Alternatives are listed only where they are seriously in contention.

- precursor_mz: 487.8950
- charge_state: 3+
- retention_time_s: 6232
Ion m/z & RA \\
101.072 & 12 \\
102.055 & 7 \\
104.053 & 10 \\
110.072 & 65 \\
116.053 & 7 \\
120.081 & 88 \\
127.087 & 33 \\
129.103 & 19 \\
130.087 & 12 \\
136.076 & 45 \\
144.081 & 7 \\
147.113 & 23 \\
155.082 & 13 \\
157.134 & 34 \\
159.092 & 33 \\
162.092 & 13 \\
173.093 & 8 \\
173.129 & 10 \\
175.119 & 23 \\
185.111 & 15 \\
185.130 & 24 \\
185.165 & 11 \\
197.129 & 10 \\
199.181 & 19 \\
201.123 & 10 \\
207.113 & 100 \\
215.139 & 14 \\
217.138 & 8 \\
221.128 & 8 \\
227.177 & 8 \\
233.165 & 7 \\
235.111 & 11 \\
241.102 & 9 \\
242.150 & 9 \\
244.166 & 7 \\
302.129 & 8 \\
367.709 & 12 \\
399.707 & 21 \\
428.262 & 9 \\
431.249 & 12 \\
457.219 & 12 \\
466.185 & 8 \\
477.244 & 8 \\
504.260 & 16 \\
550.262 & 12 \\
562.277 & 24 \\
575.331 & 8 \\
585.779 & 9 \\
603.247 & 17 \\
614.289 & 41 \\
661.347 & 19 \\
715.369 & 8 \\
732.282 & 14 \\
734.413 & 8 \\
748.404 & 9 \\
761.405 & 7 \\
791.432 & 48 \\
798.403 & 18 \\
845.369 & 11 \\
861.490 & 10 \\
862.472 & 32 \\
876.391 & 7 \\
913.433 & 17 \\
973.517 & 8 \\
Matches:
1. SFGAWDHVC(cam)NLR: firm, 99%
Mods: carbamidomethylation on C9
Calculated mass: 1460.6619 Da
Precursor error: +0.9 ppm
From protein: Ubiquinone biosynthesis monooxygenase COQ6, mitochondrial (COQ6, A0A8V0XVQ8)
Position in protein: 98-109
Organism: Gallus gallus
Residues whose order the peaks leave open: S1-F2, C9-L11
Ion assignments: 175.119: y(1), 562.277: y(4), 661.347: y(5), 798.403: y(6), 399.707: y(6) 2+, 913.433: y(7), 457.219: y(7) 2+, 550.262: y(8) 2+, 585.779: y(9) 2+, 614.289: y(10) 2+, 235.111: b(2), 207.113: a(2), 110.072: Imm-H, 120.081: Imm-F, 159.092: Imm-W

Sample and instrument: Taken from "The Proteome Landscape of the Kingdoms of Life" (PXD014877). Conditions of this sample: organism: Gallus gallus; fraction: high-pH fraction 7. Protease: trypsin. Instrument and fragmentation method: Q Exactive, HCD.